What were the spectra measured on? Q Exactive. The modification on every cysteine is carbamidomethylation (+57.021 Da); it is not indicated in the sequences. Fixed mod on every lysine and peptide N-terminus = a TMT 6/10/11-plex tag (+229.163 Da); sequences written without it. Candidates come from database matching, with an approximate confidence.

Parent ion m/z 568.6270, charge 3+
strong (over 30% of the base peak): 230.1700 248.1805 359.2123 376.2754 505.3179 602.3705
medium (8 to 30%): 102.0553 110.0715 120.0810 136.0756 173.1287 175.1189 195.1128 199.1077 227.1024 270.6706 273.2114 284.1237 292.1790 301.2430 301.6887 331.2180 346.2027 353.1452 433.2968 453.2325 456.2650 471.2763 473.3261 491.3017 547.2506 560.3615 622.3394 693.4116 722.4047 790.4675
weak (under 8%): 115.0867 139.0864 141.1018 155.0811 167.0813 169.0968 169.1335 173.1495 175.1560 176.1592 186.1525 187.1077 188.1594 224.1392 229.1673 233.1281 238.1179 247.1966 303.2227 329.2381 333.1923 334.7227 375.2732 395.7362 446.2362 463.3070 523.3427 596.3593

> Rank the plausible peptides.
EPPS[+79.9663]PADVPEK, probability 99%

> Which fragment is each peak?
- imm(E), 102.0553
- intact tag, 230.1700
- PAD internal, 284.1237
- y3++, 301.6887
- a1, 331.2180
- b1, 359.2123
- y1, 376.2754
- b2, 456.2650
- y2, 505.3179
- y3, 602.3705
- b4-H3PO4, 622.3394

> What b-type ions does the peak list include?
b1 and b2.

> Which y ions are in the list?
y1, y2 and y3.